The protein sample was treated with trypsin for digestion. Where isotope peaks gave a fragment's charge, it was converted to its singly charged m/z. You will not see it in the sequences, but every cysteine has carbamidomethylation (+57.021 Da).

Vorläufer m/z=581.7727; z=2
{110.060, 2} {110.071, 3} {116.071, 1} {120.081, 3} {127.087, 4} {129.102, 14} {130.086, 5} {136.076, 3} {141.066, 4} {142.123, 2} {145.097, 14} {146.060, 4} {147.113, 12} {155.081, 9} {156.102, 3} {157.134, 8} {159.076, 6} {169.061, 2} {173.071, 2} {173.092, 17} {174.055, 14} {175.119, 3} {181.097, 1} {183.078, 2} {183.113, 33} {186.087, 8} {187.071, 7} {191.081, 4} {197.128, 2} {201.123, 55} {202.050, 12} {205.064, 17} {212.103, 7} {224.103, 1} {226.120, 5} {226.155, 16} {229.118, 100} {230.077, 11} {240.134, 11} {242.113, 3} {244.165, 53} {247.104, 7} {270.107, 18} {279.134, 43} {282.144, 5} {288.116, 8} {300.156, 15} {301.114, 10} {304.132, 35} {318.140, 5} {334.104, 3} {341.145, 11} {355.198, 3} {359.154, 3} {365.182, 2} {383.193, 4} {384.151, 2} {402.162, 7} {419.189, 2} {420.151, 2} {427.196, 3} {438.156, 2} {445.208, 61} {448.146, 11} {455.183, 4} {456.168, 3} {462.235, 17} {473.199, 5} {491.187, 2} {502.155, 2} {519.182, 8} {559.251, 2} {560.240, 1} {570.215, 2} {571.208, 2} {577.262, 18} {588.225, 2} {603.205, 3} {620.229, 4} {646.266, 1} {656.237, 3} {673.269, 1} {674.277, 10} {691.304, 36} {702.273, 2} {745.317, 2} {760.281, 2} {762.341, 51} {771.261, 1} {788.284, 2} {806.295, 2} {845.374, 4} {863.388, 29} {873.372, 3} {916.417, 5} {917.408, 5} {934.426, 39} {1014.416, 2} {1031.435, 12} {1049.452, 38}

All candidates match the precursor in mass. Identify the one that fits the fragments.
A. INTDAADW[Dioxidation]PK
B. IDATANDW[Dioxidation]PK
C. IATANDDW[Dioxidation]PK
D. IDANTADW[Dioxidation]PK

Best fit: B
Matched ions (b and y): 5 for A, 11 for B, 5 for C and 9 for D.

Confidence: 90%
Fragment ions: b2 (229.118); y3-17 (445.208); a2 (201.123); y2 (244.165); y6 (762.341); y8 (934.426); y9 (1049.452); y5 (691.304); y7 (863.388); int. DAT-18 (270.107); y4 (577.262); y3 (462.235); int. AT (173.092); y2-18 (226.155); b3 (300.156); y1-18 (129.102); int. AT-28 (145.097); y1 (147.113); y9-18 (1031.435); int. NDW[Dioxidation] (448.146); int. ND (230.077); int. AND (301.114); y5-17 (674.277); int. AT-18 (155.081); int. ANDW[Dioxidation] (519.182); int. DAT (288.116); int. AN (186.087); int. DA (187.071); int. TAND (402.162); int. DA-28 (159.076); y1-17 (130.086); b3-18 (282.144); y8-18 (916.417); y8-17 (917.408); y7-18 (845.374); b4-18 (383.193); int. DW[Dioxidation] (334.104); int. DATA (359.154); y6-17 (745.317); y4-18 (559.251); y4-17 (560.240)